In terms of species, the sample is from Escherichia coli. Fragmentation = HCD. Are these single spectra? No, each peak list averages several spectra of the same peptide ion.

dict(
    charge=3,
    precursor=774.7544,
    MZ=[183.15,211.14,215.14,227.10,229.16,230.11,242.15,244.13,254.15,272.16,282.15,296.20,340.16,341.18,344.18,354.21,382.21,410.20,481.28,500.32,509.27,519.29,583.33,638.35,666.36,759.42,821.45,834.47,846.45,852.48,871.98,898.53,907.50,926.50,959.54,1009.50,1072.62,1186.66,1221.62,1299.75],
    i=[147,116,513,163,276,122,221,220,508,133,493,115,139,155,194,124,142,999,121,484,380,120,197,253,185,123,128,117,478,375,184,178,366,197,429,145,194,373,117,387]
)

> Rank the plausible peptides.
Q[-17.0265]GIQVATGDGILNLLSMQPAGKK
Match probability: 99%

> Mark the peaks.
230.11 ATG internal | 242.15 y5-NH3^2 | 254.15 a3 | 272.16 VAT internal | 282.15 b3 | 354.21 PAGK internal | 382.21 a4 | 410.20 b4 | 481.28 a5 | 500.32 y5 | 509.27 b5 | 759.42 y7 | 821.45 y16^2 | 846.45 y8 | 871.98 y17^2 | 907.50 y18^2 | 959.54 y9 | 1072.62 y10 | 1186.66 y11 | 1299.75 y12